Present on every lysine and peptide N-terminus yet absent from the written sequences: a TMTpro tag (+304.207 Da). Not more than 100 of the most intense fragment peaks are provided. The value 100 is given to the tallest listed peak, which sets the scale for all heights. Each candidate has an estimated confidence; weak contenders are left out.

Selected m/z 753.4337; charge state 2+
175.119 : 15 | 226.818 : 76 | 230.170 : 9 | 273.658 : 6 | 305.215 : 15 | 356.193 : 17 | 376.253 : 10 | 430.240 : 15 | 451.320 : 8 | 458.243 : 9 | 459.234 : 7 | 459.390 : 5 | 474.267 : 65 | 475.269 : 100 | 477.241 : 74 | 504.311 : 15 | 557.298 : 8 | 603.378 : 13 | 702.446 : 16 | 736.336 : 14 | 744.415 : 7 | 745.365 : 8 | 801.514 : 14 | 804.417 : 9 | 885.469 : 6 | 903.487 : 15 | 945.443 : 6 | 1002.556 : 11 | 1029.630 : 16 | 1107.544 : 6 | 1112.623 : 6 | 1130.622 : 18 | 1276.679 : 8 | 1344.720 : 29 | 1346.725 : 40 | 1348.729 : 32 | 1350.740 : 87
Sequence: AQVVVLDSNTR 99%
Molecular formula: C58[13C]7H113N17[15N]2O21 | Cleavages seen: 7 of 10 | Measured neutral mass: 1504.853 Da | Order not shown by the fragments: L6-D7, S8-T10
Peak labels: 175.12 -> y(1), 305.22 -> whole tag, 376.25 -> b(1), 459.23 -> y(4)-H2O, 477.24 -> y(4), 504.31 -> b(2), 557.30 -> y(10)-NH3^2, 603.38 -> b(3), 702.45 -> b(4), 801.51 -> b(5), 804.42 -> y(7), 885.47 -> y(8)-H2O, 903.49 -> y(8), 1002.56 -> y(9), 1029.63 -> b(7), 1130.62 -> y(10)

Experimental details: Digestion: trypsin. Tandem mass spectra were obtained on Orbitrap Fusion Lumos.